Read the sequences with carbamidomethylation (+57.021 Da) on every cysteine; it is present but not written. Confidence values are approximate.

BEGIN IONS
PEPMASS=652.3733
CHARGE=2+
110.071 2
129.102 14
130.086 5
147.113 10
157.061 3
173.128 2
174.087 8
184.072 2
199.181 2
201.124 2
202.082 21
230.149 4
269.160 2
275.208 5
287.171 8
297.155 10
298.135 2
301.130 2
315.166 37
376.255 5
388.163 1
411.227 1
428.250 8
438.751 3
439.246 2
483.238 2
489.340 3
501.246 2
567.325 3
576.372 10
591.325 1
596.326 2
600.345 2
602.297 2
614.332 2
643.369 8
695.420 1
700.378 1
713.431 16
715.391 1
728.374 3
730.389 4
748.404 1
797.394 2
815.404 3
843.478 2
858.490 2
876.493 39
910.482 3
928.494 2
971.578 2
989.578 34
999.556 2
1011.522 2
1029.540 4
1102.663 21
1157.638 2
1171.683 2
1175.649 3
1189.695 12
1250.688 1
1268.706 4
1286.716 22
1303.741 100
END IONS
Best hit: NSLIYHSITKK [0.99]
Mass error: +1.9 ppm | Share of listed intensity explained: 86% | Bonds covered: 10 of 10 | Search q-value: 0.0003 | Order not shown by the fragments: none
Peak annotations:
- y1, 147.11
- y2, 275.21
- y3, 376.26
- y4, 489.34
- y5, 576.37
- y6, 713.43
- y7, 876.49
- y7++, 438.75
- y8, 989.58
- y9, 1102.66
- y10, 1189.70
- b2, 202.08
- b3, 315.17
- b4, 428.25
- b6, 728.37
- b7, 815.40
- b8, 928.49
- b9, 1029.54
- b10, 1157.64
- y1-H2O, 129.10
- y1-NH3, 130.09
- y6-H2O, 695.42
- y7-H2O, 858.49
- y10-H2O, 1171.68
- b2-H2O, 184.07
- b3-H2O, 297.16
- b4-NH3, 411.23
- b7-H2O, 797.39
- b8-H2O, 910.48
- b9-H2O, 1011.52
- a2, 174.09
- a3, 287.17
- a6, 700.38
- precursor-H2O++, 643.37
- precursor, 1303.74
- internal-SL-CO, 173.13
- internal-SL, 201.12
- internal-TK, 230.15
- internal-YH, 301.13
- internal-YHS, 388.16
- internal-IYHS, 501.25
- imm. H, 110.07

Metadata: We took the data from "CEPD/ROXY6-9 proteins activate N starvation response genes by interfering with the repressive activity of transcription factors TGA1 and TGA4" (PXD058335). Organism of origin: Arabidopsis thaliana. The peptides result from digestion with trypsin. The spectra were recorded on Q Exactive HF. Processing: isotope clusters collapsed and converted to charge 1; other peaks left as measured.